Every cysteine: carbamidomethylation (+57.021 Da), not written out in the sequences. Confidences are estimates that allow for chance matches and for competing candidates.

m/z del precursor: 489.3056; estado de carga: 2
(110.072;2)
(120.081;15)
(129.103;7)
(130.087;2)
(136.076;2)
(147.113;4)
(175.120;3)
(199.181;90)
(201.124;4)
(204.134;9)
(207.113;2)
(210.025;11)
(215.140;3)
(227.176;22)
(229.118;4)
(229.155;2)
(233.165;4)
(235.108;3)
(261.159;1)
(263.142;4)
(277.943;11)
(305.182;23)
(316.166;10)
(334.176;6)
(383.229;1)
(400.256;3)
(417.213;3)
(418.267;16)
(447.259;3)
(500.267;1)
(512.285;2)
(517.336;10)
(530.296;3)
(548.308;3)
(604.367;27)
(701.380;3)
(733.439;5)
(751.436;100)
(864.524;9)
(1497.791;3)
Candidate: LIFSVLTGK (99%)
Modified residues: none
Mass error: +0.9 ppm
Matched intensity: 85%
Protein's organism: Acanthamoeba castellanii
Fragment matches:
  147.113 y1
  204.134 y2
  305.182 y3
  418.267 y4
  517.336 y5
  604.367 y6
  751.436 y7
  864.524 y8
  227.176 b2
  129.103 y1-H2O
  130.087 y1-NH3
  400.256 y4-H2O
  201.124 y4-NH3^2+
  199.181 a2
  207.113 FS-CO internal
  215.140 LT internal
  233.165 IF-CO internal
  235.108 FS internal
  261.159 IF internal
  316.166 FSV-H2O internal
  334.176 FSV internal
  447.259 IFSV internal
  120.081 F immonium

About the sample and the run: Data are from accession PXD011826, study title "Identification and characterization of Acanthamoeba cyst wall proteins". Sample organism: Acanthamoeba castellanii str. Neff. Conditions of this sample: strain: Neff; material: purified mature cyst walls. Proteolysis was carried out with trypsin.